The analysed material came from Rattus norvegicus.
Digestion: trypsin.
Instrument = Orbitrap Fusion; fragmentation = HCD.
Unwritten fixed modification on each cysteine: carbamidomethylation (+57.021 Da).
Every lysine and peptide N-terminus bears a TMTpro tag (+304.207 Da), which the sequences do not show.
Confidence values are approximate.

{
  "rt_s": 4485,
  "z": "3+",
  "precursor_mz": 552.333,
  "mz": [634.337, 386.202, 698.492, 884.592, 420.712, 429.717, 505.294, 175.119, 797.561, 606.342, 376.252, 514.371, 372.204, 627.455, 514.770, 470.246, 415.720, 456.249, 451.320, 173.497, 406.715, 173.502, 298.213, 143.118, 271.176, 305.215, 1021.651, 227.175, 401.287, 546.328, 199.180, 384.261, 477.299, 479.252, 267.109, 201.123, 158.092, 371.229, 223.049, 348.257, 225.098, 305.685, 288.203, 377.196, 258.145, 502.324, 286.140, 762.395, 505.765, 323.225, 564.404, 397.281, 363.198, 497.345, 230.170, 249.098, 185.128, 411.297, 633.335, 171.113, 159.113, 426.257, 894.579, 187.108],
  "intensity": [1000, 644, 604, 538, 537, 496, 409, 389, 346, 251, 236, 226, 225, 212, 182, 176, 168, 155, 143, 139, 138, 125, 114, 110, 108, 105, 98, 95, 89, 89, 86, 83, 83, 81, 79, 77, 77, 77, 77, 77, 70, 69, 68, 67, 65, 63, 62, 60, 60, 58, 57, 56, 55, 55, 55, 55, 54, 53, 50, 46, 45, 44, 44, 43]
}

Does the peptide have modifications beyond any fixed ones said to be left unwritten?
No, there is none to report.

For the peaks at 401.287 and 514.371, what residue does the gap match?
Measured gap 113.084 versus residue mass 113.084: a match to leucine or isoleucine (L/I).

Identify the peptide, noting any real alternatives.
AEEHSVAILLLR (confidence 99%)

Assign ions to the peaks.
143.118 internal-VA-CO; 158.092 y1-NH3; 159.113 internal-SV-CO; 171.113 internal-VA; 175.119 y1; 185.128 internal-AI; 187.108 internal-SV; 199.180 internal-IL-CO; 225.098 internal-HS; 227.175 internal-IL; 249.098 internal-EH-H2O; 258.145 internal-SVA; 267.109 internal-EH; 271.176 y2-NH3; 288.203 y2; 298.213 internal-AIL; 305.215 whole tag; 348.257 a1; 371.229 internal-SVAI; 376.252 b1; 377.196 b4-H2O^2; 384.261 y3-NH3; 386.202 b4^2; 397.281 internal-VAIL; 401.287 y3; 411.297 internal-AILL; 420.712 b5-H2O^2; 429.717 b5^2; 470.246 b6-H2O^2; 477.299 a2; 479.252 b6^2; 497.345 y4-NH3; 502.324 y9-H2O^2; 505.294 b2; 505.765 b7-H2O^2; 514.371 y4; 514.770 b7^2; 546.328 prec-H2O^3; 606.342 a3; 627.455 y5; 634.337 b3; 698.492 y6; 797.561 y7; 884.592 y8; 1021.651 y9

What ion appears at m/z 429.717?
The identity of the m/z 429.717 peak is b5^2: the first 5 residues (AEEHS), charge 2+.

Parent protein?
NudC domain-containing protein 1 (Nudcd1, A0A9K3Y8F7), residues 173 to 184.